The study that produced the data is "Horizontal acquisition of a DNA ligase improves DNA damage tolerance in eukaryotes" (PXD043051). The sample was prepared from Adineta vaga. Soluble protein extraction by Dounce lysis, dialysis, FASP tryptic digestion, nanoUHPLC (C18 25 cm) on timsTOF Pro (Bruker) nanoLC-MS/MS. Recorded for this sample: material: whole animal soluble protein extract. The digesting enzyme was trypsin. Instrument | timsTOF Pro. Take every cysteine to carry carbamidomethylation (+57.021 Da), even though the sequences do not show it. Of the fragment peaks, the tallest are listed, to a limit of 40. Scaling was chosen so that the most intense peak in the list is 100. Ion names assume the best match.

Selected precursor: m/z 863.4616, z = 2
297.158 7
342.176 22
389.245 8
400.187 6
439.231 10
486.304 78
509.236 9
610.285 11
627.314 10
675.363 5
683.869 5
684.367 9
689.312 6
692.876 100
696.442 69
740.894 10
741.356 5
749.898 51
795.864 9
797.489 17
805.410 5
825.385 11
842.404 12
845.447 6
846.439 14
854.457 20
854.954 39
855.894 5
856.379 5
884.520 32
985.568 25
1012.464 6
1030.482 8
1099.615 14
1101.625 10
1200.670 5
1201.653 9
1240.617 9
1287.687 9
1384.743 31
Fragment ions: y4 at 486.304, y6 +PI at 696.442, y7 +T at 797.489, y8 +S at 884.520, y9 +T at 985.568, y10 +N at 1099.615, y11 +T at 1200.670, y12 +S at 1287.687, y13 +P at 1384.743, y13 2+ at 692.876, y14 2+ +N at 749.898, b4 at 342.176, b5 +P at 439.231, b7 +ST at 627.314, b8 +N at 741.356, b9 +T at 842.404, b11 +ST at 1030.482, b13 +PI at 1240.617, y13-H2O 2+ at 683.869, y13-NH3 2+ at 684.367, y14-H2O 2+ at 740.894, b6-NH3 at 509.236, b7-NH3 at 610.285, b11-H2O at 1012.464, parent-H2O 2+ at 854.457, parent-NH3 2+ at 854.954, internal NPST at 400.187
Peptide: AGVNPSTNTSTPIPTIR 99%
Molecular formula: C73H124N22O26; Calculated mass: 1724.9057 Da; Error: +1.7 ppm; Share of listed intensity explained: 86%; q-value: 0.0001